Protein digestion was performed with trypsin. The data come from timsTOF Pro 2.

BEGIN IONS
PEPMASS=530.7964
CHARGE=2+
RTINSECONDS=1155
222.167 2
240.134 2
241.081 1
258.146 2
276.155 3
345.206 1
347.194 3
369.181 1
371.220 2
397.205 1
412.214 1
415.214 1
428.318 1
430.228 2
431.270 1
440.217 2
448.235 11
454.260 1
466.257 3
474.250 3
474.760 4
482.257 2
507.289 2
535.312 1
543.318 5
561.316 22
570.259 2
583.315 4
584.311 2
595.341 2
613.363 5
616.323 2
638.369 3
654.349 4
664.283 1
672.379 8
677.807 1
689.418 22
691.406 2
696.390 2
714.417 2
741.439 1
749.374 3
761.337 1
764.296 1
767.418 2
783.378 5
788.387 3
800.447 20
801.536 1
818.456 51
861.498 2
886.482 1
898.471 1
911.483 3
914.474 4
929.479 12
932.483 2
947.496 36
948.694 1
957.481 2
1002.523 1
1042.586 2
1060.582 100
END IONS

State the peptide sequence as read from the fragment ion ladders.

In neutral form, the 2+ precursor at m/z 530.7964 has a mass of 1059.578 Da.

The y-ion series, read from the C-terminus, with a start of 19.018 (water plus a proton):
y2 276.155: +257.137 = possibly E + K, or R + T (order not shown)
y3 347.194: +71.039 = A
y4 448.235: +101.041 = T
y5 561.316: +113.081 = L/I
y6 689.418: +128.102 = K
y7 818.456: +129.038 = E
y8 947.496: +129.040 = E
MH+ - last y ion: 113.09 = L/I

b ladder, read from the N-terminal end, beginning with a proton (1.007):
b ion 613.363: +612.356 = residues left unassigned
b ion 714.417: +101.054 = T
Step from the last b ion to MH+ less water: 328.16 = residues left unassigned

That gives LEEKLTA{257.137}; these steps do not settle the rest. Mass does not tell L from I, so L stands for either.

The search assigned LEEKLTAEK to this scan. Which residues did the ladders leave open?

257.137 Da is EK, whose residues add up to 257.138.
The whole peptide comes to 1059.581 Da, against 1059.578 measured.

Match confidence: 99%
Peak identities:
| m/z | ion |
|---|---|
| 276.155 | y2 |
| 347.194 | y3 |
| 448.235 | y4 |
| 561.316 | y5 |
| 689.418 | y6 |
| 345.206 | y6²⁺ |
| 818.456 | y7 |
| 947.496 | y8 |
| 474.250 | y8²⁺ |
| 613.363 | b5 |
| 714.417 | b6 |
| 914.474 | b8 |
| 258.146 | y2-H2O |
| 430.228 | y4-H2O |
| 543.318 | y5-H2O |
| 672.379 | y6-NH3 |
| 800.447 | y7-H2O |
| 929.479 | y8-H2O |
| 482.257 | b4-H2O |
| 595.341 | b5-H2O |
| 696.390 | b6-H2O |
| 767.418 | b7-H2O |
| 886.482 | a8 |
| 1060.582 | prec |
| 415.214 | int. LTAE |